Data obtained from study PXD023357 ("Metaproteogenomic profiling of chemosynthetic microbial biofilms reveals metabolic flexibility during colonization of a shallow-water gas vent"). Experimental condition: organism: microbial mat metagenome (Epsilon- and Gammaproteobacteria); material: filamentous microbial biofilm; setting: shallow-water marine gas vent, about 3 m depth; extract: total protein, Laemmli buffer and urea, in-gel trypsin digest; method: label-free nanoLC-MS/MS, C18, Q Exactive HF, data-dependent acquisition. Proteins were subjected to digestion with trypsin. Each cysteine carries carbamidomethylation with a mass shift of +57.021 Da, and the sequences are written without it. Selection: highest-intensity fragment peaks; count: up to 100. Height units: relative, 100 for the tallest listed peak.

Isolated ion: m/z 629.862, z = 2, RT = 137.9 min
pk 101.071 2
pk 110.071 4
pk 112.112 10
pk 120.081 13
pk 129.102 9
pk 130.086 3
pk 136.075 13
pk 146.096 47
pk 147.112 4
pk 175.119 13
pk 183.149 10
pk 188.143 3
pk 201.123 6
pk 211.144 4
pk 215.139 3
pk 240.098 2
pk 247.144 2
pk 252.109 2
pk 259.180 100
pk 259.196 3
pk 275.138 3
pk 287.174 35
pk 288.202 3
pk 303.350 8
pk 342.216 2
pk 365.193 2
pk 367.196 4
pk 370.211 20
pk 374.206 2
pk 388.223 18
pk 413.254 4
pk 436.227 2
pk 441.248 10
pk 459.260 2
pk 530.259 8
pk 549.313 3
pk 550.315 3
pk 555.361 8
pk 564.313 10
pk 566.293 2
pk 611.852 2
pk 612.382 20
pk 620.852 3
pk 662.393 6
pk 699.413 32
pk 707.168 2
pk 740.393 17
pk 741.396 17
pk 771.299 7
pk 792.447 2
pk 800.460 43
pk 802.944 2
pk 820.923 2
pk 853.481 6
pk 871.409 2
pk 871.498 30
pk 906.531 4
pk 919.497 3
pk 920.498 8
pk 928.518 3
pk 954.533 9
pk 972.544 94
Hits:
- (+26)-LFTATSGPGLLR (confidence 75%)
- other (confidence 25%)
Precursor neutral mass: 1257.709 Da
Fragment annotation: 175.119 -> y1 +R | 288.202 -> y2 +L | 555.361 -> y5 +PGL | 612.382 -> y6 +G | 699.413 -> y7 +S | 800.460 -> y8 +T | 871.498 -> y9 +A | 972.544 -> y10 +T | 287.174 -> b2 +(+26)-LF | 388.223 -> b3 +T | 459.260 -> b4 +A | 853.481 -> y9-H2O | 954.533 -> y10-H2O | 370.211 -> b3-H2O | 441.248 -> b4-H2O | 112.112 -> a1 | 259.180 -> a2 | 620.852 -> precursor-H2O²⁺ | 120.081 -> immonium F